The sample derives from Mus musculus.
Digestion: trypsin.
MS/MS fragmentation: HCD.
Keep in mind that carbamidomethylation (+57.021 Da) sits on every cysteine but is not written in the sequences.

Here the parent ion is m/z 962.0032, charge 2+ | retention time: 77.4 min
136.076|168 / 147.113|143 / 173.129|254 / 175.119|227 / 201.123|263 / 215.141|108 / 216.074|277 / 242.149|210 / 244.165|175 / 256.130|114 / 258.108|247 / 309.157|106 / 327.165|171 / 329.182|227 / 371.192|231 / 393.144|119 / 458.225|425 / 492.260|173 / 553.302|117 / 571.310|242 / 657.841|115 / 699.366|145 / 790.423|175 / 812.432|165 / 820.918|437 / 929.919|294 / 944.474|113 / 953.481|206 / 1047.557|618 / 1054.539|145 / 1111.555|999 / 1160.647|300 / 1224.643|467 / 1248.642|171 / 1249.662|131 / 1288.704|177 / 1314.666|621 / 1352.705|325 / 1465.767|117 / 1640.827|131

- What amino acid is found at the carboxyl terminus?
  R = arginine.

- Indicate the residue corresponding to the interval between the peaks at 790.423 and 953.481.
  Between the peaks lies a gap of 163.058, matching tyrosine (Y), for which the residue mass is 163.063.

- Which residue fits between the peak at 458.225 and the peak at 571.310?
  The interval measures 113.085 and matches leucine or isoleucine (L/I), residue mass 113.084.

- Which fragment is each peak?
  136.076  immonium Y
173.129  a2
175.119  y1
201.123  b2
242.149  internal-LQ
258.108  internal-QE
329.182  b3
371.192  internal-LQE
458.225  b4
492.260  y4
553.302  b5-H2O
571.310  b5
699.366  b6
790.423  y7
953.481  y8
1047.557  y10-CH4SO
1054.539  y9
1111.555  y10
1160.647  y11-CH4SO
1224.643  y11
1288.704  y12-CH4SO
1352.705  y12
1465.767  y13

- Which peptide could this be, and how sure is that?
  1) SLQELQIGTYANIAM[Oxidation]VR, probability 99%

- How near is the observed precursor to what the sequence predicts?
  m/z calculated: 962.0039. Resulting error: -0.7 ppm.

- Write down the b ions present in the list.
  b2, b3, b4, b5 and b6.

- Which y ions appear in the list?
  y1, y4, y7, y8, y9, y10, y11, y12 and y13.

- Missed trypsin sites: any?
  None.